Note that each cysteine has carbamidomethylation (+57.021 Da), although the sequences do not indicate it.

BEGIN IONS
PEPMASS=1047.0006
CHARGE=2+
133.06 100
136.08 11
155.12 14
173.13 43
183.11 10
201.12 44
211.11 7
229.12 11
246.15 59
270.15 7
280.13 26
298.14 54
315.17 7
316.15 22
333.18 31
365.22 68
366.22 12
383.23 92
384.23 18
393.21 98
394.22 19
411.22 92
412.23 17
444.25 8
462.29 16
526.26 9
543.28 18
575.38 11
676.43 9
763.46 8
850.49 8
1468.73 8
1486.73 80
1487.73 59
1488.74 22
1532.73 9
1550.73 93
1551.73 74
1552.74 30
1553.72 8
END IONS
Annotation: 133.06 -> y1; 393.21 -> y3; 1550.73 -> y12-NH3; 411.22 -> b4-H2O; 1551.73 -> y12-NH3 M+1; 246.15 -> y2; 298.14 -> b3-H2O; 201.12 -> b2; 173.13 -> a2; 316.15 -> b3; 394.22 -> y3 M+1; 543.28 -> y4-NH3; 412.23 -> b4-H2O M+1; 462.29 -> y4-H3PO4; 229.12 -> y2-NH3; 183.11 -> b2-H2O; 526.26 -> b5
Putative peptide: LSDLPDEILHRIMS(+79.97)FLN (confidence 0.90)
PTMs: phosphorylation on S14 | Elemental formula: C90H146N23O30PS | Mass error: -9.4 ppm | Matched intensity: 58% | Bonds covered: 6 of 16 | Neutral mass: 2091.987 Da | Order taken from the database: L1-S2, L4-P5, D6-S14

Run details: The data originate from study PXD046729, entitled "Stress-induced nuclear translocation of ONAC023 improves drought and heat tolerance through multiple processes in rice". Sample source (organism): Oryza sativa. Sample details: strain: Zhonghua 11 (japonica); material: seedlings; extract: anti-FLAG immunoprecipitation, in-gel trypsin digest. Acquisition instrument: LTQ Orbitrap Velos. Low-resolution MS/MS; allow 0.5 m/z on fragment masses.